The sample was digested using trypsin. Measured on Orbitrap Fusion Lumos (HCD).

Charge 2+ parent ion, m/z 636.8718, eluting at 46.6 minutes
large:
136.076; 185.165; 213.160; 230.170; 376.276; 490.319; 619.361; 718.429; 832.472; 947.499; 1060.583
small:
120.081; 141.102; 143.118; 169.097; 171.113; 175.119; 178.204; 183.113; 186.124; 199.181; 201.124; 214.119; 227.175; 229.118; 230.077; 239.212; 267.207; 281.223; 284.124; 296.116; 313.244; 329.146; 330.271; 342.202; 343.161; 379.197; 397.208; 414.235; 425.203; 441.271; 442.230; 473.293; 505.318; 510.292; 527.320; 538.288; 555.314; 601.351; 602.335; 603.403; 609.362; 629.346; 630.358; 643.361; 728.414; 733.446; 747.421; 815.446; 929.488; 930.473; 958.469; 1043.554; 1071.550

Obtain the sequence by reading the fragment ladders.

The precursor ion (m/z 636.8718, charge 2+) has a neutral mass of 1271.729 Da.

y series (read from the C-terminus; start 19.018, water plus a proton):
y1 376.276: +357.258 = K(+229.16)
y2 490.319: +114.043 = N
y3 619.361: +129.042 = E
y4 718.429: +99.068 = V
y5 832.472: +114.043 = N
y6 947.499: +115.027 = D
y7 1060.583: +113.084 = L/I
Delta (MH+ - last y): 212.15 = possibly L/I + V (order not shown)

In the b series, reading runs from the N-terminus and begins at a proton (1.007):
b2 213.160: +212.153 = possibly L/I + V (order not shown)
b4 441.271: +228.111 = possibly D + L/I, or E + V, or M + P (order not shown)
b5 555.314: +114.043 = N

Sequence with mass gaps: <212.153>LDNVENK[+229.1629]. Each L may be isoleucine.

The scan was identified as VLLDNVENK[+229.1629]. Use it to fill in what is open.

212.153 = VL (calculated 212.152)
Total: 1271.729 Da calculated, 1271.729 Da from the precursor.

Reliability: secure
Peak identities: a2 = 185.165, int NV-28 = 186.124, int LL-28 = 199.181, int LD-28 = 201.124, b2 = 213.160, int NV = 214.119, int LL = 227.175, int LD = 229.118, int DN = 230.077, whole tag = 230.170, int DNV = 329.146, int LLD = 342.202, int LDN = 343.161, y1 = 376.276, b4 = 441.271, int LDNV = 442.230, y2-17 = 473.293, y2 = 490.319, a5 = 527.320, b5-17 = 538.288, b5 = 555.314, y3-18 = 601.351, y3-17 = 602.335, y3 = 619.361, y4 = 718.429, y5-17 = 815.446, y5 = 832.472, y6-18 = 929.488, y6-17 = 930.473, y6 = 947.499, y7-17 = 1043.554, y7 = 1060.583